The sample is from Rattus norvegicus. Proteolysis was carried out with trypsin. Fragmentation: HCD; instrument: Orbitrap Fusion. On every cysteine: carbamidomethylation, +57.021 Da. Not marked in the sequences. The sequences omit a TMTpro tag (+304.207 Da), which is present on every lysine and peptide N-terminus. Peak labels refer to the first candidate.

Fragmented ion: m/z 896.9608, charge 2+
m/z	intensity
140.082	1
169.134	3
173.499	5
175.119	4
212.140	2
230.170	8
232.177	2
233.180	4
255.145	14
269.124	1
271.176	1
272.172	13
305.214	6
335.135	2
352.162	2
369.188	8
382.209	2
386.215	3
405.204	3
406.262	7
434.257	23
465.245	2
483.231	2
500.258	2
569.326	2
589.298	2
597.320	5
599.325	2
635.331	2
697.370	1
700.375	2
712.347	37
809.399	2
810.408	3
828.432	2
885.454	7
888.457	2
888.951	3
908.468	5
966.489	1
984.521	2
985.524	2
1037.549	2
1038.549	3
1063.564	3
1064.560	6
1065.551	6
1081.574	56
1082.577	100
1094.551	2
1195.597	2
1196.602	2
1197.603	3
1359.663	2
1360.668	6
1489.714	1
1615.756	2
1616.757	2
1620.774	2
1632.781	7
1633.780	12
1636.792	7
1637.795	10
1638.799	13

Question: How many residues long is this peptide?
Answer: Residues: 13.

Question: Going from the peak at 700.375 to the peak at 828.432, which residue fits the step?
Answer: Measured gap 128.057 versus residue mass 128.059: a match to glutamine (Q).

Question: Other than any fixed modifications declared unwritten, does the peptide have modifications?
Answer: Modifications to report: none.

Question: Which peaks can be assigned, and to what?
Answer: [(175.12, "y1"), (272.17, "y2"), (386.22, "y3"), (500.26, "y4"), (599.33, "y5"), (700.38, "y6"), (828.43, "y7"), (885.45, "y8"), (984.52, "y9"), (1081.57, "y10"), (1196.60, "y11"), (1359.66, "y12"), (434.26, "b1"), (597.32, "b2"), (712.35, "b3"), (809.40, "b4"), (908.47, "b5"), (255.15, "y2-NH3"), (369.19, "y3-NH3"), (483.23, "y4-NH3"), (1063.56, "y10-H2O"), (406.26, "a1"), (569.33, "a2"), (382.21, "PVGQ internal"), (305.21, "whole tag"), (985.52, "y9 M+1")]

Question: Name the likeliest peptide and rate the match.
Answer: EYDPVGQTVNNPR
ID confidence: secure
Could also be: -